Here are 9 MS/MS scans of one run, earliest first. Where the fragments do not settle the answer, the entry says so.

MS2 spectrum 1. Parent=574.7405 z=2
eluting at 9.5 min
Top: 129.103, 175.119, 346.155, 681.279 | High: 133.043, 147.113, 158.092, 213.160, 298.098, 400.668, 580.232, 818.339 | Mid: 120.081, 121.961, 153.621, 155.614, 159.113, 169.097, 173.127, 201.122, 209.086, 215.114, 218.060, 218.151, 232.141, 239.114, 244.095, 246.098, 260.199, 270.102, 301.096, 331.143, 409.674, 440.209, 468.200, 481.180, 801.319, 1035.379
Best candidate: IGC[+57.0215]HTGC[+57.0215]MGR
ID confidence: almost certain, 99%
Competing matches: none
Peak assignments: y1 = 175.119, y2 = 232.141, y5 = 580.232, y6 = 681.279, y7 = 818.339, y7^2 = 409.674, y9 = 1035.379, b3 = 331.143, b4 = 468.200, y1-NH3 = 158.092, y2-NH3 = 215.114, y3-NH3 = 346.155, y7-NH3 = 801.319, y7-H2O^2 = 400.668, y8-NH3^2 = 481.180, a4 = 440.209, internal GC[+57.0215] = 218.060, internal HT = 239.114, internal C[+57.0215]H-CO = 270.102, internal C[+57.0215]H = 298.098, imm. C(cam) = 133.043

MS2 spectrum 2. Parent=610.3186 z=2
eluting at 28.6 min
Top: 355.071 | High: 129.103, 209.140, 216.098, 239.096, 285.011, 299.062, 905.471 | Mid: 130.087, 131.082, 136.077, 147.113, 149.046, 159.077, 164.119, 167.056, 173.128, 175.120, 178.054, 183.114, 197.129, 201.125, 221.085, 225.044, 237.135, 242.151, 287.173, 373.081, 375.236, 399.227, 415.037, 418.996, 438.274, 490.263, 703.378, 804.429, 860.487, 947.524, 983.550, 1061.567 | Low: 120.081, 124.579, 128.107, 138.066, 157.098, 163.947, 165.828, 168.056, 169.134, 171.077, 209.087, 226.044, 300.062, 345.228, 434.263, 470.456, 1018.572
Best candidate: SAGVTTNVN[+0.9840]TVR
ID confidence: highly likely, 95%
Competing matches: none
Peak assignments: y1 = 175.120, y3 = 375.236, y4 = 490.263, y6 = 703.378, y7 = 804.429, y8 = 905.471, y10 = 1061.567, b2 = 159.077, b3 = 216.098, a2 = 131.082

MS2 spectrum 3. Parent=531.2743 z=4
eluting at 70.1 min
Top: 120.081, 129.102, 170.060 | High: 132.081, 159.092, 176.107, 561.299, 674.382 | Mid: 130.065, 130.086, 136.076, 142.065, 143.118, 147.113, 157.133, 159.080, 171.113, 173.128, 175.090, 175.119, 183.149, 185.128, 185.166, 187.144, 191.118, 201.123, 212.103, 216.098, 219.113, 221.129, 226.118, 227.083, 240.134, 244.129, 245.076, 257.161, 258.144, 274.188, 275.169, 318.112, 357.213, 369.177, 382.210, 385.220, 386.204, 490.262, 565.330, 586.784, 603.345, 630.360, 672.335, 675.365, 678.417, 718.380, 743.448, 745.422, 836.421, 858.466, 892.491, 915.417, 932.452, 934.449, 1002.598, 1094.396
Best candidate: WGITREDQDKFALASQQK selected as M+1
ID confidence: highly likely, 90%
Competing matches: none
Peak assignments: y1 = 147.113, y2 = 275.169, y4 = 490.262, y5 = 561.299, y6 = 674.382, y7 = 745.422, y8 = 892.491, y1-H2O = 129.102, y1-NH3 = 130.086, y2-H2O = 257.161, y2-NH3 = 258.144, y3-H2O = 385.220, y3-NH3 = 386.204, imm. F = 120.081, imm. W = 159.092

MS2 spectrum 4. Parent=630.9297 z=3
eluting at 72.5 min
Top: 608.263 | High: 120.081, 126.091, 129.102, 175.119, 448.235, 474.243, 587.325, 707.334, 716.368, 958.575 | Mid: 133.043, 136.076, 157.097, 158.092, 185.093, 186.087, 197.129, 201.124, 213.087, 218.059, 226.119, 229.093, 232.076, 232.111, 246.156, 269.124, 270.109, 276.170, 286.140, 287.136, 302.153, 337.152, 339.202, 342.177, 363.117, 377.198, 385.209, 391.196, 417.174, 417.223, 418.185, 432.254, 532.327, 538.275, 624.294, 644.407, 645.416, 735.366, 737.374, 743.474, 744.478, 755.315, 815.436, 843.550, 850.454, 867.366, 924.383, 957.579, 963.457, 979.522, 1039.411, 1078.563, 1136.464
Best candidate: FKFDGC[+57.0215]PN[+0.9840]GC[+57.0215]VC[+57.0215]AMAR
ID confidence: almost certain, 99%
Competing matches: none
Peak assignments: y1 = 175.119, y2 = 246.156, y3 = 377.198, y4 = 448.235, y5 = 608.263, y6 = 707.334, y7 = 867.366, y8 = 924.383, y9 = 1039.411, y10 = 1136.464, b2 = 276.170, b6 = 755.315, y1-NH3 = 158.092, internal PN[+0.9840]G = 270.109, internal C[+57.0215]AM = 363.117, internal KFD = 391.196, imm. F = 120.081, imm. C(cam) = 133.043

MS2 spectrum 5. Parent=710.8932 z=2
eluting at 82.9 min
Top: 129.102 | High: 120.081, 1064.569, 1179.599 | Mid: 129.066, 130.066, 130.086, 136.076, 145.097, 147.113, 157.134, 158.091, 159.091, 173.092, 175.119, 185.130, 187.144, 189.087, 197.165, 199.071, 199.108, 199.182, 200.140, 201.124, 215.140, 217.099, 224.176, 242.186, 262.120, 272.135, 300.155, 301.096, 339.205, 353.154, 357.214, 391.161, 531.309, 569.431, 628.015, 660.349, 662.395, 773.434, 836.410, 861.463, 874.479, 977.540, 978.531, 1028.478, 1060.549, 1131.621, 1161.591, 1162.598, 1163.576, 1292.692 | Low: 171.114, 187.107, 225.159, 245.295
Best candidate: KLN[+0.9840]SSVELFLNR
ID confidence: almost certain, 99%
Competing matches: none
Peak assignments: y1 = 175.119, y5 = 662.395, y8 = 977.540, y9 = 1064.569, y10 = 1179.599, y11 = 1292.692, b2 = 242.186, b3 = 357.214, y1-NH3 = 158.091, y2-NH3 = 272.135, y6-H2O = 773.434, y10-H2O = 1161.591, b2-H2O = 224.176, b2-NH3 = 225.159, b3-H2O = 339.205, internal SV = 187.107, imm. F = 120.081, y10-H2O M+1 = 1162.598

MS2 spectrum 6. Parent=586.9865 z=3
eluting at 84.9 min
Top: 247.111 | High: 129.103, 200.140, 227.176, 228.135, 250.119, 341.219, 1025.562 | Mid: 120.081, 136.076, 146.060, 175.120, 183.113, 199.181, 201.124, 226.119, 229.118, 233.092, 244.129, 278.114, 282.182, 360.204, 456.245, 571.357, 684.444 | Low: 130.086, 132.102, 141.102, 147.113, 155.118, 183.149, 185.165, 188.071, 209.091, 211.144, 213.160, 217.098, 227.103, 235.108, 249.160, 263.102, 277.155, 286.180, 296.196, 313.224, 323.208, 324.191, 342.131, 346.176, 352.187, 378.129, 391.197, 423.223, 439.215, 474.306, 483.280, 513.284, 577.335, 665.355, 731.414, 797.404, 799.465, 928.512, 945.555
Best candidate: NYIVDKPEDLPSIVR selected as M+1
ID confidence: almost certain, 99%
Competing matches: none
Peak assignments: y1 = 175.120, y4 = 474.306, y5 = 571.357, y5^2 = 286.180, y6 = 684.444, y7 = 799.465, y8 = 928.512, y9 = 1025.562, y9^2 = 513.284, y10^2 = 577.335, b2 = 278.114, b3 = 391.197, y8-NH3^2 = 456.245, a2 = 250.119, internal PED = 342.131, imm. Y = 136.076

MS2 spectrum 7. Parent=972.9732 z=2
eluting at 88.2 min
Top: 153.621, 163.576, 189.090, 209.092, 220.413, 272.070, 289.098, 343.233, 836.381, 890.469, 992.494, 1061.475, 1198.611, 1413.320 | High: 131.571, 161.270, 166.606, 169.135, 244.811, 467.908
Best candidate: QC[+57.0215]LLC[+57.0215]APVC[+57.0215]PDSSIPVK selected as M+1
ID confidence: about even, 60%
Competing matches: something else [about even, 40%]
Peak assignments: y3 = 343.233, y11 = 1198.611, b2 = 289.098, b2-NH3 = 272.070

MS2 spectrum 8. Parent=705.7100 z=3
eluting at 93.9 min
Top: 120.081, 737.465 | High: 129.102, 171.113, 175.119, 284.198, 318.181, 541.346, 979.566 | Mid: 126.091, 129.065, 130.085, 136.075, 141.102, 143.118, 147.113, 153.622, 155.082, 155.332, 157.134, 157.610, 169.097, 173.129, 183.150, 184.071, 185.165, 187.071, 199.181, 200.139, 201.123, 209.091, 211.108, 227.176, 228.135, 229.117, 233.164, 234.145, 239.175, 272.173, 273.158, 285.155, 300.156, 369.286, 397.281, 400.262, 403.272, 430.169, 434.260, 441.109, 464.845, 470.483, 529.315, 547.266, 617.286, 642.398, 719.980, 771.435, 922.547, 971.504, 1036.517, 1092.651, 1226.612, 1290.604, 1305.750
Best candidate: IGIILGSGLGDM[+15.9949]AEEIEKPR selected as M+1
ID confidence: almost certain, 99%
Competing matches: none
Peak assignments: y1 = 175.119, y2 = 272.173, y3 = 400.262, y4 = 529.315, y5 = 642.398, y6 = 771.435, y8 = 971.504, y10^2 = 617.286, y11 = 1290.604, b2 = 171.113, b3 = 284.198, b4 = 397.281, a2 = 143.118, a4 = 369.286, internal GLG = 228.135

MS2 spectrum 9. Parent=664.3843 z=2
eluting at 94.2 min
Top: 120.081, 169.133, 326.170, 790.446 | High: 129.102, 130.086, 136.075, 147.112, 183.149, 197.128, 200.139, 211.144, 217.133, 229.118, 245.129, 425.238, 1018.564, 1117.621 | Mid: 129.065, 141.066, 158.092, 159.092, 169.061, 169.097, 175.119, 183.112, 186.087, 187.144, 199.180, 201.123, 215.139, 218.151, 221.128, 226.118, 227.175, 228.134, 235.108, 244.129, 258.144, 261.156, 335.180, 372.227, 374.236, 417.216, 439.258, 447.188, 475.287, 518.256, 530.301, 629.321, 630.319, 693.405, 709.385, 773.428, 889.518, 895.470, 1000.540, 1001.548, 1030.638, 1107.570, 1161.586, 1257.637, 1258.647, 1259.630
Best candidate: IPVEVPAFTLNK
ID confidence: almost certain, 99%
Competing matches: none
Peak assignments: y1 = 147.112, y2 = 261.156, y3 = 374.236, y4 = 475.287, y6 = 693.405, y7 = 790.446, y8 = 889.518, y9 = 1018.564, y10 = 1117.621, b2 = 211.144, b4 = 439.258, y1-H2O = 129.102, y1-NH3 = 130.086, y2-NH3 = 244.129, y7-NH3 = 773.428, y9-H2O = 1000.540, y9-NH3 = 1001.548, a2 = 183.149, internal PVE = 326.170, internal PAFT = 417.216, internal PVEV = 425.238, internal PAFTL = 530.301, imm. F = 120.081

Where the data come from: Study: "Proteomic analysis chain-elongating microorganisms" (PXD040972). Sample details: organism: Clostridium kluyveri-dominated enrichment culture; material: cell pellet; medium: mineral medium. Proteins were proteolysed with trypsin. Fragmentation was carried out by HCD, with Q Exactive as the instrument.